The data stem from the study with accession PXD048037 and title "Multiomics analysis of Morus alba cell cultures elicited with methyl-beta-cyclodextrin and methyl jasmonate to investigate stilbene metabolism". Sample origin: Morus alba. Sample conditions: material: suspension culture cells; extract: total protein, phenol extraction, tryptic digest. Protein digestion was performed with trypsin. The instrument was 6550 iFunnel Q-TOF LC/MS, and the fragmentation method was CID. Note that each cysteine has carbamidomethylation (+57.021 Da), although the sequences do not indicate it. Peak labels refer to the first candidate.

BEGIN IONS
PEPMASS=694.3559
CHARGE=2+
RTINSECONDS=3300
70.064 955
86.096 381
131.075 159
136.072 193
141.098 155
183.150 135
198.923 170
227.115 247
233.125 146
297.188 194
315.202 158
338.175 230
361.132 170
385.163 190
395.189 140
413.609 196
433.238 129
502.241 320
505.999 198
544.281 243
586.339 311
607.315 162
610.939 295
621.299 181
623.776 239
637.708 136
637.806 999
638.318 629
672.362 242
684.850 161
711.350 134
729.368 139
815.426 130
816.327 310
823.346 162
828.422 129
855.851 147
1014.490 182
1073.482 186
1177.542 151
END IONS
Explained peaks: 315.202 y3 +PAK, 729.368 y7, 828.422 y8 +V, 1014.490 y10 +GE, 1177.542 y11 +Y, 637.806 y12^2 +P, 1073.482 b10, 297.188 y3-H2O, 183.150 a2, 70.064 immonium P, 86.096 immonium L/I, 136.072 immonium Y
ID: IPYGEVWGGNPAK, 99%
Chemical formula: C65H94N16O18; Error: +2.9 ppm; Explained intensity: 39%; Source protein: Gamma carbonic anhydrase 1 (L484_026755, W9SCY1); Order not shown by the fragments: G4-E5, W7-N10, P11-K13